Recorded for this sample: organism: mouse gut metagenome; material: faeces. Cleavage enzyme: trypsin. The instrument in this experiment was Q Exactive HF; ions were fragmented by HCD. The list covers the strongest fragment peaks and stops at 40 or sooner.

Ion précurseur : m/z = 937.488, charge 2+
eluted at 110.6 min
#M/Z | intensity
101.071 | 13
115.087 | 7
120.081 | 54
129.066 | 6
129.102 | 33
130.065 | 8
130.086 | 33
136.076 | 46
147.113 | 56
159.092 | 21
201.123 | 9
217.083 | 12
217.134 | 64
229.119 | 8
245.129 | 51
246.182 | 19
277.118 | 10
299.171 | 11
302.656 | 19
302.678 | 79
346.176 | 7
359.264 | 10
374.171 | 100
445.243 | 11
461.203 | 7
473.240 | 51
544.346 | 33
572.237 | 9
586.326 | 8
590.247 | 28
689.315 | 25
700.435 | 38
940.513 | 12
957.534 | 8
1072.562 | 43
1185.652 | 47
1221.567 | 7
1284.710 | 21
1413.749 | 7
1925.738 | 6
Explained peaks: 147.113 [y(1)], 246.182 [y(2)], 359.264 [y(3)], 544.346 [y(5)], 700.435 [y(7)], 957.534 [y(9)], 1072.562 [y(10)], 1185.652 [y(11)], 1284.710 [y(12)], 1413.749 [y(13)], 217.083 [b(2)], 461.203 [b(4)], 590.247 [b(5)], 689.315 [b(6)], 129.102 [y(1)-H2O], 130.086 [y(1)-NH3], 940.513 [y(9)-NH3], 572.237 [b(5)-H2O], 201.123 [EV-CO internal], 217.134 [PF-CO internal], 229.119 [EV internal], 245.129 [PF internal], 277.118 [FE internal], 299.171 [GQL internal], 374.171 [PFE internal], 473.240 [PFEV internal], 586.326 [PFEVL internal], 101.071 [imm(Q)], 120.081 [imm(F)]
Proposed peptide: TDPFEVLDQEGVGQLVK
Match probability: 99%
Calculated monoisotopic mass: 1872.9469 Da; Bond coverage: 11 of 16; Observed mass: 1872.961 Da